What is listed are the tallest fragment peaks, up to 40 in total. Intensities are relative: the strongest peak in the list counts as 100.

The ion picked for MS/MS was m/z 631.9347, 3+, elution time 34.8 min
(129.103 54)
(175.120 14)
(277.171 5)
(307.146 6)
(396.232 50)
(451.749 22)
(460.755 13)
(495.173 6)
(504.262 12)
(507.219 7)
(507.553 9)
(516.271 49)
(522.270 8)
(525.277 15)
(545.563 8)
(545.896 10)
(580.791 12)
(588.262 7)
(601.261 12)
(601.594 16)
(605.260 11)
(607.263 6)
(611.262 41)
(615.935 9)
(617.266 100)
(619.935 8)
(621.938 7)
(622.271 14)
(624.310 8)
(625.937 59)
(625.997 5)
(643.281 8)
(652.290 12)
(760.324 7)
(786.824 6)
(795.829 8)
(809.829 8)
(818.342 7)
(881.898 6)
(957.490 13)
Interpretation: MKDTDSEEEIREAFR + a calcium ion in place of two protons (+37.947 Da) (site open)
Confidence in the match: fairly high
Source protein: Calmodulin isoform X1 (LOC113505800, A0A7E5WVW2) | Residues: 81-95 | Species: Trichoplusia ni
Fragment annotation: y1 = 175.12; y4 = 522.27; y6²⁺ = 396.23; y7²⁺ = 460.76; y8²⁺ = 525.28; y10²⁺ = 652.29; y12²⁺ = 760.32; y12³⁺ = 507.22; y13³⁺ = 545.56; y14²⁺ = 881.90; y14³⁺ = 588.26; b13²⁺ = 786.82; y4-H2O = 504.26; y7-H2O²⁺ = 451.75; y8-H2O²⁺ = 516.27; y10-H2O²⁺ = 643.28; p-H2O³⁺ = 625.94; y12³⁺ M+1 = 507.55; y13³⁺ M+1 = 545.90

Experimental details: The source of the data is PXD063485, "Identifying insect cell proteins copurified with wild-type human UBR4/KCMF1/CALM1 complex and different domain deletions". Sample organism: Trichoplusia ni. Conditions of this sample: strain: High Five cells; material: purified recombinant human UBR4/KCMF1/CALM1 complex with copurified insect proteins; extract: HisTrap affinity and size-exclusion purification. Digest: trypsin. Spectra were acquired by HCD fragmentation; the instrument was Orbitrap Exploris 480.